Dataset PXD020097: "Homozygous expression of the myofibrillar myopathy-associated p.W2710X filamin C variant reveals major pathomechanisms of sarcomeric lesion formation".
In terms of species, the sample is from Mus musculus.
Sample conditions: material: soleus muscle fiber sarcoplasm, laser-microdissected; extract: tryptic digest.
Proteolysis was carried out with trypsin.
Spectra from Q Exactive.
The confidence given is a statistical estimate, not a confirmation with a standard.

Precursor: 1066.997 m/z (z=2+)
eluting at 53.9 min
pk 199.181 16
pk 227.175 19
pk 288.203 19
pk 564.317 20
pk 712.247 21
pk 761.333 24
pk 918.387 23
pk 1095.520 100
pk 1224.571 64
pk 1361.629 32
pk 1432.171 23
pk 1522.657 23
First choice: LLANAEC[Carbamidomethyl]HEGQSVC[Carbamidomethyl]FEIR
Confidence: good
Calculated mass: 2131.9779 Da; Intensity explained: 82%; Backbone bonds with an ion: 8 of 17; From protein: Titin (Ttn, A2ASS6); Species: Mus musculus; Observed mass: 2131.979 Da; Order not shown by the fragments: N4-E6, G10-C14, F15-E16, I17-R18
Fragment assignments: {"a2+": 199.181, "b2+": 227.175, "y2+": 288.203, "y4+": 564.317, "y12++": 761.333, "y15++": 918.387, "y9+": 1095.520, "y10+": 1224.571, "y11+": 1361.629}